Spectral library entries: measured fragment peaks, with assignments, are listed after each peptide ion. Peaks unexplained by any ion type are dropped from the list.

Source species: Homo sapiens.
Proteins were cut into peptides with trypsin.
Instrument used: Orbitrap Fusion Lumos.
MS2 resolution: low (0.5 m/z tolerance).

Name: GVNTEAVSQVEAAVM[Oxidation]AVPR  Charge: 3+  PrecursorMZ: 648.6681
• 272.05|100 [y2]
• 175.02|90 [y1]
• 129.07|87 [a2]
• 442.07|71 [y4]
• 688.25|64 [y6]
• 959.26|61 [y9]
• 589.06|57 [y5]
• 759.15|54 [y7]
• 156.92|54 [b2]
• 830.39|52 [y8]
• 371.19|48 [y3]
• 572.07|33 [b6]
• 544.04|28 [a6]
• 960.24|28 [y9+i]
• 255.11|28 [y2-NH3]
ID confidence: very strong

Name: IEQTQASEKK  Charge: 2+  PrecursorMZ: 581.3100
• 791.24|100 [y7]
• 242.97|74 [b2]
• 919.19|71 [y8]
• 129.01|60 [y1-H2O]
• 562.16|52 [y5]
• 491.05|51 [y4]
• 792.19|49 [y7+i]
• 920.31|43 [y8+i]
• 1048.28|41 [y9]
• 275.14|36 [y2]
• 146.95|35 [y1]
• 371.00|30 [b3]
• 1049.16|29 [y9+i]
• 673.18|26 [y6-NH3]
• 690.27|26 [y6]
• 353.07|21 [b3-H2O]
• 492.13|21 [y4+i]
• 258.00|19 [y2-NH3]
ID confidence: very strong

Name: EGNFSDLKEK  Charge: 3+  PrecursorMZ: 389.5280
• 129.06|100 [y1-H2O]
• 147.02|31 [y1]
• 276.07|27 [y2]
• 169.01|25 [b2-H2O]
• 404.13|20 [y3]
• 517.15|18 [y4 or b5-H2O]
• 282.99|18 [b3-H2O]
• 719.29|14 [y6]
ID confidence: very strong

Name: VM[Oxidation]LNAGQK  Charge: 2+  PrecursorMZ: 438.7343
• 630.16|100 [y6]
• 129.03|98 [y1-H2O]
• 147.02|62 [y1]
• 713.23|62 [b7-NH3]
• 403.14|55 [y4]
• 517.19|54 [y5]
• 332.04|53 [y3 or a3]
• 247.07|47 [b2]
• 777.23|34 [y7]
• 258.05|34 [y2-NH3]
• 631.20|32 [y6+i]
• 500.14|26 [y5-NH3]
• 275.19|23 [y2]
• 315.14|18 [y3-NH3]
• 714.22|18 [b7-NH3+i]
• 474.14|18 [b4]
• 518.07|17 [y5+i]
• 404.12|16 [y4+i]
ID confidence: very strong

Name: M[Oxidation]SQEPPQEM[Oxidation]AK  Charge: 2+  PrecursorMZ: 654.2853
• 816.23|100 [y7]
• 363.00|44 [b3]
• 817.11|39 [y7+i]
• 621.86|38 [y5]
• 719.06|35 [y6]
• 494.13|29 [y4]
• 364.96|22 [y3]
• 235.00|22 [b2]
ID confidence: very strong